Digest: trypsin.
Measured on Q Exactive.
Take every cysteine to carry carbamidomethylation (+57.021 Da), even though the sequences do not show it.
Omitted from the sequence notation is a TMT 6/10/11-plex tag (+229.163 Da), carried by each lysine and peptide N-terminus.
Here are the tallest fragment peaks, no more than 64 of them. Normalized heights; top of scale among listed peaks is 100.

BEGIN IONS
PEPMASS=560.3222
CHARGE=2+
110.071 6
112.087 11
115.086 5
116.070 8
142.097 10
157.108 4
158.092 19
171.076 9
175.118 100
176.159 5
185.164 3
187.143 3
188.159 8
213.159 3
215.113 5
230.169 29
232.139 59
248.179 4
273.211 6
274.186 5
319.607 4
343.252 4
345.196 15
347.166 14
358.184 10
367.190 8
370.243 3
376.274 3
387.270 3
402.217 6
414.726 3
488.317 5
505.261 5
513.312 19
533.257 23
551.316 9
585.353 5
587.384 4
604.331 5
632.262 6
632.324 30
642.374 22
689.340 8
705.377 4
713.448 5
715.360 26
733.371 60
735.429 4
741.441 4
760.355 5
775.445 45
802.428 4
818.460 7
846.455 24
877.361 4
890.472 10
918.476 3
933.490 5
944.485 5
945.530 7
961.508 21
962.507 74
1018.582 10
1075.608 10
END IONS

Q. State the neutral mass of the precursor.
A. Using (m/z − 1.00728) × 2, the mass is 1118.630 Da.

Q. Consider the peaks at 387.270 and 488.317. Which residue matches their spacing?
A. The separation is 101.047, consistent with threonine (T) at residue mass 101.048.

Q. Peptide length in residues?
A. Peptide length = 8 residues.

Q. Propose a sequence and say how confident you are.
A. DGMVTIVR 99%

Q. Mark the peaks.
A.
175.118  y1
733.371  b5
775.445  y7
632.324  b4
230.169  whole tag
715.360  b5-H2O
846.455  b6
533.257  b3
158.092  y1-NH3
345.196  b1
112.087  immonium R-NH3
551.316  parent-H2O++
818.460  a6
945.530  b7
402.217  b2
274.186  y2
505.261  a3
604.331  a4
488.317  y4
705.377  a5
587.384  y5
157.108  y1-H2O
387.270  y3
213.159  int(IV)
370.243  y3-NH3
185.164  int(IV-CO)

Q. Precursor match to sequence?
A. Calc. m/z 560.3233, error -2.0 ppm.